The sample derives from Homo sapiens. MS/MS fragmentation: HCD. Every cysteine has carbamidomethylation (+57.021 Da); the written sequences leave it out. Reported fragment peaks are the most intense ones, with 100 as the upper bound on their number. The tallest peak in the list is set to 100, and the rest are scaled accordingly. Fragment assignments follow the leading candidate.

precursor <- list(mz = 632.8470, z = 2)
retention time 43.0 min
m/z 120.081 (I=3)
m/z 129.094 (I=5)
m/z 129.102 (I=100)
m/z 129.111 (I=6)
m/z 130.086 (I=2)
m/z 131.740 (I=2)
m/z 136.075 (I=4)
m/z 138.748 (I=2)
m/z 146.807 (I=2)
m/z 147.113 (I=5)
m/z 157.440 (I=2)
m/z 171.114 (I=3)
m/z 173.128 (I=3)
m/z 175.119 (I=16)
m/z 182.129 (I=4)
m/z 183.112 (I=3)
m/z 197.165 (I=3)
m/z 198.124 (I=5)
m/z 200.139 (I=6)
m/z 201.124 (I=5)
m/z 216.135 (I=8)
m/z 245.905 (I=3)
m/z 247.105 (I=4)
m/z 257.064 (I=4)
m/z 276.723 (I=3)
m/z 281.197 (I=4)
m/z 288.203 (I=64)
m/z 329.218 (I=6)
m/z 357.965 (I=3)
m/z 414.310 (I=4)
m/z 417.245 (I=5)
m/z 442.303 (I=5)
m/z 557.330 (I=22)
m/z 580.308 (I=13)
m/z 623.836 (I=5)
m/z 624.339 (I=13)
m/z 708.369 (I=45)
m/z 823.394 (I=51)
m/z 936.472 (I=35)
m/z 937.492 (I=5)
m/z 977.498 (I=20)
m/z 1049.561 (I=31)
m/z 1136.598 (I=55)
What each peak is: 175.119: y1 +R; 288.203: y2 +L; 417.245: y3 +E; 580.308: y4 +Y; 708.369: y5 +Q; 823.394: y6 +D; 936.472: y7 +I; 1049.561: y8 +I; 1136.598: y9 +S; 216.135: b2 +KS; 329.218: b3 +I; 442.303: b4 +I; 557.330: b5 +D; 977.498: b8 +QYE; 198.124: b2-18; 414.310: a4; 623.836: precursor-18^2; 624.339: precursor-17^2; 173.128: internal SI-28; 183.112: internal SI-18; 201.124: internal SI; 136.075: Imm-Y
Plausible peptides:
1. KSIIDQYELR	very high, 99%
Mods: none
Precursor error: -2.3 ppm
Organism: Homo sapiens